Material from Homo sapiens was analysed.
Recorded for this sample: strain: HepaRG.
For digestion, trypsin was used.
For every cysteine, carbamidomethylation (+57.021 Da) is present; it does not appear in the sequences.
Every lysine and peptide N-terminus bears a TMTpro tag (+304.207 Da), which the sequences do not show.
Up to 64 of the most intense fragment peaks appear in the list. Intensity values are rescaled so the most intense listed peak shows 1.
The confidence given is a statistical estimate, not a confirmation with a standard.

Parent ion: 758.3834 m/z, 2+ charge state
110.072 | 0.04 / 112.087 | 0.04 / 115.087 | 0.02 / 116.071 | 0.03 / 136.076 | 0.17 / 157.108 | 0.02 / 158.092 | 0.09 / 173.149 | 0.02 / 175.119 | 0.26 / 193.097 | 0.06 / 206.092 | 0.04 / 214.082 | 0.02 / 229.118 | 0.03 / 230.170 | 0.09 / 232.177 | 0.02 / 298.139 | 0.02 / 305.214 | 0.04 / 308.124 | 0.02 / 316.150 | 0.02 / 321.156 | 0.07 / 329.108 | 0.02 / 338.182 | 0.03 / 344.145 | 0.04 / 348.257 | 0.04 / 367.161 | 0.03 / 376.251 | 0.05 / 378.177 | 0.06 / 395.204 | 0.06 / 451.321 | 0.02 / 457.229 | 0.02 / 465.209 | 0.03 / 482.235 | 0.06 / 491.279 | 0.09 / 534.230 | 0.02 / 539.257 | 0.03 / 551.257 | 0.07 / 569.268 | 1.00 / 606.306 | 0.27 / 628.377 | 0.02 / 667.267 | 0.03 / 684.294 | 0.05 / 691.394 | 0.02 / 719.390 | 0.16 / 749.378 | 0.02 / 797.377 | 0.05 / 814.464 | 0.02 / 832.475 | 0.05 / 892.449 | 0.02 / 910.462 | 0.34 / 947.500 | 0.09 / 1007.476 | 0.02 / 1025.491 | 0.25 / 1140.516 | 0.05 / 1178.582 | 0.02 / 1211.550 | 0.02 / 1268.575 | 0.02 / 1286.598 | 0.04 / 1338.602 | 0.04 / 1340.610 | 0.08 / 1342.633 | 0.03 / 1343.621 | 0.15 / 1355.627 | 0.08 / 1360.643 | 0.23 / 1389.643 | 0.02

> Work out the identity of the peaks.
[(175.119, "y1"), (338.182, "y2"), (395.204, "y3"), (482.235, "y4"), (569.268, "y5"), (684.294, "y6"), (797.377, "y7"), (910.462, "y8"), (1025.491, "y9"), (1140.516, "y10"), (376.251, "b1"), (491.279, "b2"), (606.306, "b3"), (719.390, "b4"), (832.475, "b5"), (947.500, "b6"), (1178.582, "b9"), (157.108, "y1-H2O"), (158.092, "y1-NH3"), (321.156, "y2-NH3"), (378.177, "y3-NH3"), (465.209, "y4-NH3"), (551.257, "y5-H2O"), (667.267, "y6-NH3"), (892.449, "y8-H2O"), (1007.476, "y9-H2O"), (814.464, "b5-H2O"), (348.257, "a1"), (691.394, "a4"), (749.378, "prec-H2O(2+)"), (229.118, "int. DI"), (298.139, "int. IN[+0.9840]S-H2O"), (308.124, "int. SGY"), (316.150, "int. IN[+0.9840]S"), (344.145, "int. DDI"), (457.229, "int. DDII"), (112.087, "R-NH3 immonium"), (136.076, "Y immonium"), (305.214, "intact tag")]

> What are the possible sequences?
ADDIIN[+0.9840]SSGYR
Probability: 0.99

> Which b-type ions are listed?
b1, b2, b3, b4, b5, b6 and b9.